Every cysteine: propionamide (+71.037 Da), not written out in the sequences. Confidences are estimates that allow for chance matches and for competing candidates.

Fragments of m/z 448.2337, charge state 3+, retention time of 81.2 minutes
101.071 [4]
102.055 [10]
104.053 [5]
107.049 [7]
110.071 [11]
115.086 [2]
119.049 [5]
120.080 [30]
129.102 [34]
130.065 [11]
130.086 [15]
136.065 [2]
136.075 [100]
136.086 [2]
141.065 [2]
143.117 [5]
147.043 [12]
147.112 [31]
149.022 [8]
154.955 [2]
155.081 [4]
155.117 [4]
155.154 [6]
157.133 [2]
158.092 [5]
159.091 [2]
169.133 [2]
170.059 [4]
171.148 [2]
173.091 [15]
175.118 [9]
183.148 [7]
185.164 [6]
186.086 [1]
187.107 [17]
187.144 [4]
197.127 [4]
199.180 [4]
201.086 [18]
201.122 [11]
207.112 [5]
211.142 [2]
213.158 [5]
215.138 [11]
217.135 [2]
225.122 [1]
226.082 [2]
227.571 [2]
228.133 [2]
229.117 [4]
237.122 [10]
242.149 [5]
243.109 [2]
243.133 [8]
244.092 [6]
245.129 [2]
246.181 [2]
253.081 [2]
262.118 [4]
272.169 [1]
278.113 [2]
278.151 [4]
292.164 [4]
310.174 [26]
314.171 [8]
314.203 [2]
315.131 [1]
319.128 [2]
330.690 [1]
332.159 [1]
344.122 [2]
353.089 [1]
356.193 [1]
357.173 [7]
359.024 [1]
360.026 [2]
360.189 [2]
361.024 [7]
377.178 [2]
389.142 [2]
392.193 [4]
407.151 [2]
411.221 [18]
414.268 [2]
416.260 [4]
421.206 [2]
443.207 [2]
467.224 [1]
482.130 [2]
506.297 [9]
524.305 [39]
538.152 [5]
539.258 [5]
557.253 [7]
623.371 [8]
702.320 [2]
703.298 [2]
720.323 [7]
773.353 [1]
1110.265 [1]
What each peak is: 102.06 Imm-E; 129.10 y1-H2O; 130.09 y1-NH3; 136.08 Imm-Y; 147.11 y1; 173.09 a2; 185.16 int(VL-CO); 187.14 int(LT-CO); 197.13 int(LT-H2O); 201.09 b2; 213.16 int(VL); 215.14 int(LT); 225.12 int(EI-H2O); 226.08 int(EN-H2O); 243.13 int(EI); 244.09 int(EN); 278.11 int(NY); 292.16 y2-H2O; 310.17 y2; 314.17 b3; 314.20 int(VLT); 357.17 int(IEN); 377.18 int(NYV); 389.14 int(ENY-H2O); 407.15 int(ENY); 411.22 y3; 443.21 b4; 506.30 y4-H2O; 524.31 y4; 557.25 b5; 623.37 y5; 720.32 b6
Likeliest peptide: AEIENYVLTYK (99%)
PTMs: none | Monoisotopic mass: 1341.6816 Da | Error: -1.8 ppm | Share of listed intensity explained: 59% | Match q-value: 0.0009 | Taxon: Homo sapiens

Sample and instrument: Sample: Homo sapiens. Pathological Tau was isolated from post-mortem brain tissue of people with different tauopathies to find disease-specific molecular features. This subset compares progressive supranuclear palsy, corticobasal degeneration and Pick's disease in one brain region (Brodmann area 39). Experimental condition: material: brain tissue, Brodmann area 39; extract: sarkosyl-insoluble fraction; clinical group: corticobasal degeneration. The sample was digested using trypsin. These are HCD spectra acquired on Q Exactive HF.